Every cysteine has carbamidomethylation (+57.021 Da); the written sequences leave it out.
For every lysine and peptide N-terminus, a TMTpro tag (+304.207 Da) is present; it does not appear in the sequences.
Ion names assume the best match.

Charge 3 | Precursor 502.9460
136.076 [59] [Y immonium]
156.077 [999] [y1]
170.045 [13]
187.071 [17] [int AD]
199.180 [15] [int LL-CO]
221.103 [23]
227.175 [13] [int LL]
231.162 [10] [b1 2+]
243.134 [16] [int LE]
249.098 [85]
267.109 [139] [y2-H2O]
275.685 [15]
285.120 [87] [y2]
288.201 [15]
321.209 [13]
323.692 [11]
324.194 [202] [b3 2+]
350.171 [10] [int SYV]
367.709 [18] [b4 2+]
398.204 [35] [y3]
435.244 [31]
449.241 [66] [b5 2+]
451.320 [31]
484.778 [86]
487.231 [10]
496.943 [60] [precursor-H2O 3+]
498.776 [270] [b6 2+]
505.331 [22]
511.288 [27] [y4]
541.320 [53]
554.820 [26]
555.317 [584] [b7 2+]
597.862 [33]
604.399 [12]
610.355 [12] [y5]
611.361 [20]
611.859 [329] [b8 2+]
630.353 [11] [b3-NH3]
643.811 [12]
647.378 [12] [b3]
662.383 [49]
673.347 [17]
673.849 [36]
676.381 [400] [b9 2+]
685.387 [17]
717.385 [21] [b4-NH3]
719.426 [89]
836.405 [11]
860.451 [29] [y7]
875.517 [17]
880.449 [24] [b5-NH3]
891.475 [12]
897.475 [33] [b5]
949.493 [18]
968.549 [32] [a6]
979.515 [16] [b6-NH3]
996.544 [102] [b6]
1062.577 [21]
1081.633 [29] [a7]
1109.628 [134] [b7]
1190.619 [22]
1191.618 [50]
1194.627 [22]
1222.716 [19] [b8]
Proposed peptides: {"RADSYVLLEH": "almost certain"}
Molecular formula: C61[13C]7H108N16[15N]2O20 | Precursor mass error: -0.1 ppm | From protein: Anaphase-promoting complex subunit 5 (Anapc5, Q8BTZ4) | Protein's organism: Mus musculus | Precursor neutral mass: 1505.816 Da

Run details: The origin of the sample is Mus musculus. The sample: extract: streptavidin-enriched biotinylated proteins; fraction: fraction 4. Digest: trypsin. The fragmentation method was HCD.